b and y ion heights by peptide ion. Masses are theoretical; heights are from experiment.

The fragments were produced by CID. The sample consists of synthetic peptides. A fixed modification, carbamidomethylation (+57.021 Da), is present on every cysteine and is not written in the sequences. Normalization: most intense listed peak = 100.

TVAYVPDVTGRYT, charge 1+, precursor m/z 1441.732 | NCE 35
BEGIN PEAKS
496.251: 4 (y4)
597.299: 7 (y5)
696.367: 100 (y6)
746.372: 1 (b7)
811.394: 2 (y7)
845.440: 2 (b8)
908.447: 23 (y8)
946.488: 1 (b9)
1007.516: 8 (y9)
1159.611: 57 (b11)
1170.579: 7 (y10)
1241.616: 7 (y11)
1322.674: 35 (b12)
1340.684: 49 (y12)
END PEAKS

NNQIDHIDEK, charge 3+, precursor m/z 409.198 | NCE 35
BEGIN PEAKS
147.113: 3 (y1)
229.093: 19 (b2)
252.637: 2 (y4++)
276.155: 62 (y2)
321.166: 9 (y5++)
357.152: 9 (b3)
361.664: 5 (b6++)
378.680: 76 (y6++)
391.182: 14 (y3)
435.222: 68 (y7++)
470.236: 5 (b4)
475.720: 100 (b8++)
499.251: 96 (y8++)
504.266: 6 (y4)
540.241: 4 (b9++)
556.273: 72 (y9++)
585.263: 3 (b5)
641.325: 1 (y5)
722.322: 7 (b6)
756.352: 1 (y6)
END PEAKS

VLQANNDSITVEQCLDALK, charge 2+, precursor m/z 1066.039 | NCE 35
BEGIN PEAKS
331.234: 2 (y3)
341.218: 3 (b3)
412.255: 2 (b4)
446.261: 5 (y4)
526.298: 6 (b5)
559.345: 5 (y5)
640.341: 4 (b6)
645.342: 1 (y11++)
719.376: 16 (y6)
755.368: 8 (b7)
803.393: 3 (y14++)
842.400: 4 (b8)
847.434: 23 (y7)
860.415: 3 (y15++)
895.933: 4 (y16++)
955.484: 16 (b9)
959.962: 27 (y17++)
976.477: 100 (y8)
1016.504: 6 (y18++)
1056.532: 10 (b10)
1075.545: 18 (y9)
1155.600: 15 (b11)
1176.593: 99 (y10)
1284.643: 6 (b12)
1289.677: 16 (y11)
1376.709: 24 (y12)
1412.702: 6 (b13)
1491.736: 10 (y13)
1572.732: 2 (b14)
1605.779: 12 (y14)
1685.816: 4 (b15)
1719.822: 9 (y15)
1790.859: 7 (y16)
1800.843: 4 (b16)
1871.880: 1 (b17)
1984.964: 3 (b18)
END PEAKS